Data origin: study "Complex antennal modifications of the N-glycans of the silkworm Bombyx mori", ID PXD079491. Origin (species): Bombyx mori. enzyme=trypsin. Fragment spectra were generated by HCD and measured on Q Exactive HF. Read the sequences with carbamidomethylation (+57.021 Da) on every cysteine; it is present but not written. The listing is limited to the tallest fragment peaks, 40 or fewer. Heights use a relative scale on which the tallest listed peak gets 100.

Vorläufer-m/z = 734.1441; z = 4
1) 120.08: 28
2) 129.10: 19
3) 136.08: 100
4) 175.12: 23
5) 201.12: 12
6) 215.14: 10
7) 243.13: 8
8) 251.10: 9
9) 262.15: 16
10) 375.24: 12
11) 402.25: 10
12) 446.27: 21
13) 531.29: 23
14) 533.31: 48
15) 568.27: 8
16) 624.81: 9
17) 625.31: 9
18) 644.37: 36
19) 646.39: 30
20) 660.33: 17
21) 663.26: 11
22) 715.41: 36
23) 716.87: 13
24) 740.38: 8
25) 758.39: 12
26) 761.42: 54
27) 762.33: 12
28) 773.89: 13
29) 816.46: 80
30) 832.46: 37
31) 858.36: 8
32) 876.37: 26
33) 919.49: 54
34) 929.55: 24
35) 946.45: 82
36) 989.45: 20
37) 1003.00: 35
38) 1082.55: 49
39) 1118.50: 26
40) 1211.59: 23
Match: VEYHGGAGVQHIAINTEDIITAIENLR
Assignment confidence: near certain
Alternatives: -
Chemical formula: C128H205N37O42
Precursor error: +14.6 ppm
Intensity explained: 54%
Backbone bonds with an ion: 13 of 26
Measured neutral mass: 2932.547 Da
Order not fixed by the main ion series: V1-H11, T16-D18, N25-L26
Peak assignments: 175.12 [y1] | 402.25 [y3] | 531.29 [y4] | 644.37 [y5] | 715.41 [y6] | 816.46 [y7] | 929.55 [y8] | 568.27 [b11 2+] | 624.81 [b12 2+] | 660.33 [b13 2+] | 716.87 [b14 2+] | 773.89 [b15 2+] | 946.45 [b18 2+] | 1003.00 [b19 2+] | 740.38 [b21 3+] | 1118.50 [b11-NH3] | 201.12 [a2] | 215.14 [internal IT] | 243.13 [internal IE] | 136.08 [Imm-Y] | 625.31 [b12 2+ iso1]